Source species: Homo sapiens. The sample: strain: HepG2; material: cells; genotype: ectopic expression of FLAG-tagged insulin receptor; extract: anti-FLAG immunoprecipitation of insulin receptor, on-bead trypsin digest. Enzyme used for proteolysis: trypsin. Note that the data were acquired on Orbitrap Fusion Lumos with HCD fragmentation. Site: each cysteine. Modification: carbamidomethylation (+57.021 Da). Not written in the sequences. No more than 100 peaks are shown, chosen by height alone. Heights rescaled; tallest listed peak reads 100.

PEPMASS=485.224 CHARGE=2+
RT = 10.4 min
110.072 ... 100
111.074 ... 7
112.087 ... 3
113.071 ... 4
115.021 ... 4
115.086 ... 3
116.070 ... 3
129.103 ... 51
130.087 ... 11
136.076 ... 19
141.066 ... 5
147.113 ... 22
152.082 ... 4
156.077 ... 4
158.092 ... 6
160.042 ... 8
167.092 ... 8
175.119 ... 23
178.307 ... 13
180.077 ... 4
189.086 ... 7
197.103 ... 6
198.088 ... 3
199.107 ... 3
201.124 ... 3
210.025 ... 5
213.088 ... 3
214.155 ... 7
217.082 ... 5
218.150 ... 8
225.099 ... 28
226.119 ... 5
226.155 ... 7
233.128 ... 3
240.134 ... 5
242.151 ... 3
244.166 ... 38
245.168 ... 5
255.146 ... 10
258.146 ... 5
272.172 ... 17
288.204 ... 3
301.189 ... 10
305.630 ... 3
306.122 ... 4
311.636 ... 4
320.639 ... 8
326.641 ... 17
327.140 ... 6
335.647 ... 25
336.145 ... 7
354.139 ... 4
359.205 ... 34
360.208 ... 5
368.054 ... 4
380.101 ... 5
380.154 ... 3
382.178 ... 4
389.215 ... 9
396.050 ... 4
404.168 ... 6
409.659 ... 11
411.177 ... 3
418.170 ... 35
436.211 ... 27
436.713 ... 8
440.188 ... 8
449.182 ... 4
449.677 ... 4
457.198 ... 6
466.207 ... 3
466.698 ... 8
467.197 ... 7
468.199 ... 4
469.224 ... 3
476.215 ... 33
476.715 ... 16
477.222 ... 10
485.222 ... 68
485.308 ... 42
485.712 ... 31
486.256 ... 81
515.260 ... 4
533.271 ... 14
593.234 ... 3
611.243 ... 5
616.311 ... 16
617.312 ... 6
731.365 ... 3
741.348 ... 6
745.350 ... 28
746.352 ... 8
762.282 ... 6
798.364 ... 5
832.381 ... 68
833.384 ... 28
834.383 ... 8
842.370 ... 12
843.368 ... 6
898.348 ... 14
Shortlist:
- HSEAADSPR (secure)
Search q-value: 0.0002
From protein: Transcription termination factor 2 (TTF2, Q9UNY4)
Protein positions: 902-910
Precursor neutral mass: 968.433 Da
Identified fragments:
- 110.072: imm(H)
- 111.074: imm(H) iso1
- 112.087: imm(R-NH3)
- 158.092: y1-NH3+
- 175.119: y1+
- 197.103: a2+
- 225.099: b2+
- 255.146: y2-NH3+
- 272.172: y2+
- 306.122: b6++
- 354.139: b3+
- 359.205: y3+
- 360.208: y3+ iso1
- 476.215: parent-H2O++
- 476.715: parent-H2O++ iso1
- 485.222: parent++
- 593.234: b6-H2O+
- 611.243: b6+
- 616.311: y6+
- 617.312: y6+ iso1
- 745.350: y7+
- 746.352: y7+ iso1
- 832.381: y8+
- 833.384: y8+ iso1
- 834.383: y8+ iso2